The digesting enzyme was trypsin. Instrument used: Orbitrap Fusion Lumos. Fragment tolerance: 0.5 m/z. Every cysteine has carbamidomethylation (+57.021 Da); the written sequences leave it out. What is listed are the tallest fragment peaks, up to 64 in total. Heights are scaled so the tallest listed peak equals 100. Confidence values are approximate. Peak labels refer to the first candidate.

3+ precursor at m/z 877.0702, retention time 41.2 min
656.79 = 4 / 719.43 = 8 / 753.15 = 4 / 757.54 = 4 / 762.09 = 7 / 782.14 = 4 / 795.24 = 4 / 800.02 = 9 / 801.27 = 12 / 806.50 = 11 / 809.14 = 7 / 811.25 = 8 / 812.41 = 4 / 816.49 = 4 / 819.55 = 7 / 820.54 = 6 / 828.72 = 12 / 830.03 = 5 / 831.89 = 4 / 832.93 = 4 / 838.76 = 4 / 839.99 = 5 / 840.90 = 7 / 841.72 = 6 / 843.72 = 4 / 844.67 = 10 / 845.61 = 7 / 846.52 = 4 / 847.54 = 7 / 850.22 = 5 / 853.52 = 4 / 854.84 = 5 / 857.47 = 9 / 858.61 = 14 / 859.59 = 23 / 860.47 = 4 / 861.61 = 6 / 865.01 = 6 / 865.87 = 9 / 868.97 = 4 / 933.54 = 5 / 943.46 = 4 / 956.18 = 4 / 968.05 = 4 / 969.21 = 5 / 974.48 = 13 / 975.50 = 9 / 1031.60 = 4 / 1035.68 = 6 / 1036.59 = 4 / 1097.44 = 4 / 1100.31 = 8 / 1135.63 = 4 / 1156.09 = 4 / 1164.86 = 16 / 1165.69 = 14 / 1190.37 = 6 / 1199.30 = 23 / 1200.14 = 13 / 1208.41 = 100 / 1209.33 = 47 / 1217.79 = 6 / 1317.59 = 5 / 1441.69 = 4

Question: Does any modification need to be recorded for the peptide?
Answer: None to report.

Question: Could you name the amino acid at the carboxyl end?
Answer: Valine (V).

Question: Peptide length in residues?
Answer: Its length is 25 residues.

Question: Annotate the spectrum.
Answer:
m/z 857.47: y8
m/z 1317.59: y13
m/z 719.43: b6
m/z 806.50: b7 +S
m/z 974.48: b9 +PA
m/z 757.54: b14^2
m/z 801.27: b15^2 +S
m/z 1035.68: b20^2
m/z 1100.31: b21^2 +E
m/z 1164.86: b22^2 +E
m/z 1208.41: b23^2 +S
m/z 1199.30: y23^2 or b23-H2O^2
m/z 975.50: b9 13C

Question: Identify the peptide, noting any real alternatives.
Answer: TMKETQSPAPLQNSSGDPAEEESPV (prob. 0.99)

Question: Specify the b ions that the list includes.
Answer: b6, b7, b9, b14, b15, b20, b21, b22 and b23.

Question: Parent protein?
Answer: Monocarboxylate transporter 1 (Slc16a1, P53987), residues 470 to 494.